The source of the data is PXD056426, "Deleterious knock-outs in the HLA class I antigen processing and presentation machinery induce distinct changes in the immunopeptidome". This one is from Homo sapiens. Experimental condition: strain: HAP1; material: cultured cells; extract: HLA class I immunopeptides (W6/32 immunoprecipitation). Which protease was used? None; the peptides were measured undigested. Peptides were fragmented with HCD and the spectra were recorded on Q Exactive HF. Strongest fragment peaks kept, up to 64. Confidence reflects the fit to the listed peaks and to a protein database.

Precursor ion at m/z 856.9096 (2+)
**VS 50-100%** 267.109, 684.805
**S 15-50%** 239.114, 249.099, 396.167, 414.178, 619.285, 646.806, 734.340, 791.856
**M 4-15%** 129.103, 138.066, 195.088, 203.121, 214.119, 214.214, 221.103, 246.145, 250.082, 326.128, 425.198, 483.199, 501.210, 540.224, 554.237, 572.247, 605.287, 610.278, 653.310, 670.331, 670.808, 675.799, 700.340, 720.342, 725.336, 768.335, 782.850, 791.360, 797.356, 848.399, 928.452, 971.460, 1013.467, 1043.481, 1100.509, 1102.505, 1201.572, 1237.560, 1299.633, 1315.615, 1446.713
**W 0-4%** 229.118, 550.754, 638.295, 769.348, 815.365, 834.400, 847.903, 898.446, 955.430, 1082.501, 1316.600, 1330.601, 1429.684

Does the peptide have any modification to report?
No, none.

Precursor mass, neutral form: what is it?
1711.805 Da, from (m/z − 1.00728) × 2.

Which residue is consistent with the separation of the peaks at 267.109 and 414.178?
Spacing 147.069 -> phenylalanine (F), residue mass 147.068.

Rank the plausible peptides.
HEFSAKDIDGHMVNL (firm, 99%)

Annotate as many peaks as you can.
* 246.145 = y2
* 670.331 = y6
* 898.446 = y8
* 1013.467 = y9
* 1299.633 = y12
* 1446.713 = y13
* 267.109 = b2
* 414.178 = b3
* 501.210 = b4
* 572.247 = b5
* 700.340 = b6
* 815.365 = b7
* 928.452 = b8
* 1043.481 = b9
* 1100.509 = b10
* 550.754 = b10++
* 1237.560 = b11
* 619.285 = b11++
* 684.805 = b12++
* 734.340 = b13++
* 791.360 = b14++
* 229.118 = y2-NH3
* 653.310 = y6-NH3
* 768.335 = y7-NH3
* 1429.684 = y13-NH3
* 249.099 = b2-H2O
* 396.167 = b3-H2O
* 483.199 = b4-H2O
* 554.237 = b5-H2O
* 797.356 = b7-H2O
* 1082.501 = b10-H2O
* 610.278 = b11-H2O++
* 675.799 = b12-H2O++
* 725.336 = b13-H2O++
* 782.850 = b14-NH3++
* 239.114 = a2
* 847.903 = parent-H2O++
* 848.399 = parent-NH3++
* 195.088 = internal-GH
* 214.119 = internal-VN
* 326.128 = internal-GHM
* 425.198 = internal-GHMV

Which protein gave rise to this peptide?
Phospholipid hydroperoxide glutathione peroxidase GPX4 (GPX4, P36969), residues 42 to 56.